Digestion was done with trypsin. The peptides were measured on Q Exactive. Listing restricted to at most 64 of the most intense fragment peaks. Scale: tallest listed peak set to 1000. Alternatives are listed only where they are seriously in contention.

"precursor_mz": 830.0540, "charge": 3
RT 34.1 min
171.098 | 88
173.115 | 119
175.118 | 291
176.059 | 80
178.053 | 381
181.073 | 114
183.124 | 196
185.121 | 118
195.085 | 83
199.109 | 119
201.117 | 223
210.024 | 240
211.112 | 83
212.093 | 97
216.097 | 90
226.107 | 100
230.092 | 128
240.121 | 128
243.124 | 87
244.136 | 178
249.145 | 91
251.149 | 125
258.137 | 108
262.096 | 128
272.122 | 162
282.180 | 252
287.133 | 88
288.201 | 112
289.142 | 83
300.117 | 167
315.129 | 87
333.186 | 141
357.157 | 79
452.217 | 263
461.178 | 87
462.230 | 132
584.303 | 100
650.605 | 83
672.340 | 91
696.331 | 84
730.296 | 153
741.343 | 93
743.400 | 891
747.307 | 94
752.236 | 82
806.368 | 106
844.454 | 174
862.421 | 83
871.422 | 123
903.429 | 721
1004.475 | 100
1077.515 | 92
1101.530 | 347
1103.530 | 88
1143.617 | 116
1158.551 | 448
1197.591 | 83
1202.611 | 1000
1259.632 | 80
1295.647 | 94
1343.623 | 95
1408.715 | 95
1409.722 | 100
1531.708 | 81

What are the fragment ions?
743.400 is y7 | 1158.551 is y11 | 1101.530 is y10 | 175.118 is y1 | 282.180 is int(PAL) | 244.136 is y2-H2O | 844.454 is y8 | 333.186 is y3 | 462.230 is y4 | 871.422 is y17++ | 1004.475 is y9 | 584.303 is int(PLSTGQ) | 1343.623 is y13 | 747.307 is b7 | 287.133 is b3 | 461.178 is int(AQC(cam)T) | 862.421 is y17-H2O++ | 1531.708 is y15

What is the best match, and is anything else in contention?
{"SAQC(cam)TAQPLSTGQGPC(cam)TPALEASR": "99%"}

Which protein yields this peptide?
Serine/threonine-protein kinase WNK2 (Wnk2, Q3UH66), residues 1387 to 1410.

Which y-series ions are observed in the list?
y1, y3, y4, y7, y8, y9, y10, y11, y13, y15 and y17.